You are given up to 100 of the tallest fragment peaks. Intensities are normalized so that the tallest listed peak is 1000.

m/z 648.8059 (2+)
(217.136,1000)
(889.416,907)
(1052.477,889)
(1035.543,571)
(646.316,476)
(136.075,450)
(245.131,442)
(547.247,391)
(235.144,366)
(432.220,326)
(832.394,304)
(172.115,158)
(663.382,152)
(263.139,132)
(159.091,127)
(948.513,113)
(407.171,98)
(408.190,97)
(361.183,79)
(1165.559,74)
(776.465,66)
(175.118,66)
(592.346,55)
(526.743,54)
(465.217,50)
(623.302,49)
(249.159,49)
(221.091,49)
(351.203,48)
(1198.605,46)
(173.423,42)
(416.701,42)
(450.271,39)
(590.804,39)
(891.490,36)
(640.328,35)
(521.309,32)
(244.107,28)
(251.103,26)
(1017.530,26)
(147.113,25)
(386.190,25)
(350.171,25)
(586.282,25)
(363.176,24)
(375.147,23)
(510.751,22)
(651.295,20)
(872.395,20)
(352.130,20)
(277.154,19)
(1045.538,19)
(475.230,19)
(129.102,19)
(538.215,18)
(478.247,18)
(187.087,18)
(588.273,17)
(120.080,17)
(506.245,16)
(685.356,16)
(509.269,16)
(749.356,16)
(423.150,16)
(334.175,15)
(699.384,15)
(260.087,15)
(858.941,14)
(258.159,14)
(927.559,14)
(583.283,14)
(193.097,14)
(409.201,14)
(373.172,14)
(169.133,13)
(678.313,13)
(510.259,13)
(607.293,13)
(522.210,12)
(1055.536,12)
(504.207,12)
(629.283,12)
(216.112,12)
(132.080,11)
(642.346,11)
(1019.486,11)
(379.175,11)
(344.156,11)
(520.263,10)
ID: MLYGWVDAGER, probability 99%
PTMs: none
Formula: C58H85N15O17S
Monoisotopic mass: 1295.5969 Da
Precursor mass error: +0.3 ppm
Intensity explained: 69%
Protein: Cell wall-binding repeat protein (CLOSTASPAR_06705, C0DBP8)
Organism: [Clostridium] asparagiforme
Peak assignments: 217.14 a2; 889.42 y8; 1052.48 y9; 646.32 y6; 136.08 immonium Y; 245.13 b2; 547.25 y5; 432.22 y4; 832.39 y7; 159.09 immonium W; 407.17 internal YGW; 361.18 y3; 1165.56 y10; 175.12 y1; 526.74 y9++; 465.22 b4; 623.30 a5; 249.16 internal LY-CO; 221.09 internal YG; 416.70 y7++; 244.11 internal GW; 651.30 b5; 872.40 y8-NH3; 277.15 internal LY; 334.18 internal LYG; 583.28 y10++; 193.10 internal YG-CO; 629.28 y6-NH3; 216.11 internal GW-CO; 344.16 y3-NH3
Likely interfering peptide: VYSGDIAAAVGFK (2+, m/z 649.34): 147.11 y1; 263.14 b2; 350.17 b3; 351.20 y3; 450.27 y4; 521.31 y5; 592.35 y6; 663.38 y7; 776.47 y8; 891.49 y9; 948.51 y10; 1035.54 y11; 1198.61 y12

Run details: The proteins had been digested by trypsin. Measured on Orbitrap Fusion.